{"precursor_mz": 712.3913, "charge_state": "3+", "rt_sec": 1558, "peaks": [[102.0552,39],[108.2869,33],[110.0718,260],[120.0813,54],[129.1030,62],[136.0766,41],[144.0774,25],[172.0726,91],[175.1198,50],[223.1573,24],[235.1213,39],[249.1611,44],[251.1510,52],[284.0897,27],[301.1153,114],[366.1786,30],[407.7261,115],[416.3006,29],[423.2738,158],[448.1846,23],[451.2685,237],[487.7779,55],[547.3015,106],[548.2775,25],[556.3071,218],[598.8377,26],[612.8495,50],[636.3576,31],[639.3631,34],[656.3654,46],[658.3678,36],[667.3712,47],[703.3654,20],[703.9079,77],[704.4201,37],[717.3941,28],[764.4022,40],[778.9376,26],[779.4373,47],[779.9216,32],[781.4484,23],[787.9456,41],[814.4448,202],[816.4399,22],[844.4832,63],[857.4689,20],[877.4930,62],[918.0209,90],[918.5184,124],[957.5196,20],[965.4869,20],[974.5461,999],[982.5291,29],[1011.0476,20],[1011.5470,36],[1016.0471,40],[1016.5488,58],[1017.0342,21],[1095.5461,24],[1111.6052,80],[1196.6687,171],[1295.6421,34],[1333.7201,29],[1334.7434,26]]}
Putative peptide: NGEFIQIHPTAIPGEDKLR
Reliability: 90%
Could also be: n/a
PTMs: none; Theoretical neutral mass: 2134.1171 Da; Share of listed intensity explained: 39%; Backbone bonds with an ion: 11 of 18; Taxon: Acididesulfobacillus acetoxydans; Neutral mass: 2134.152 Da; Specificity: one end was not made by the enzyme
Assigned peaks: 102.0552 E immonium; 110.0718 H immonium; 120.0813 F immonium; 144.0774 a2; 172.0726 b2; 175.1198 y1; 284.0897 b3-17; 301.1153 b3; 407.7261 y7(2+); 416.3006 y3; 448.1846 b4; 598.8377 y11(2+); 658.3678 y12-18(2+); 667.3712 y12(2+); 717.3941 y6; 778.9376 y14-18(2+); 779.4373 y14-18(2+) isotope; 787.9456 y14(2+); 814.4448 y7; 844.4832 y15(2+); 918.0209 y16(2+); 918.5184 y16(2+) isotope; 982.5291 y17(2+); 1011.0476 y18(2+); 1011.5470 y18(2+) isotope; 1196.6687 y11; 1333.7201 y12

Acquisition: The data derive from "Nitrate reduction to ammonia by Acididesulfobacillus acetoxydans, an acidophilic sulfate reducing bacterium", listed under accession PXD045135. Sampled organism(s): Acididesulfobacillus acetoxydans. Sample details: strain: DSM 29876; material: cells; medium: anoxic basal medium with glycerol and yeast extract; time: mid-exponential phase; treatment: nitrate as electron acceptor (20 mM nitrate). The sample was digested using trypsin. Setup: Orbitrap Exploris 480, HCD.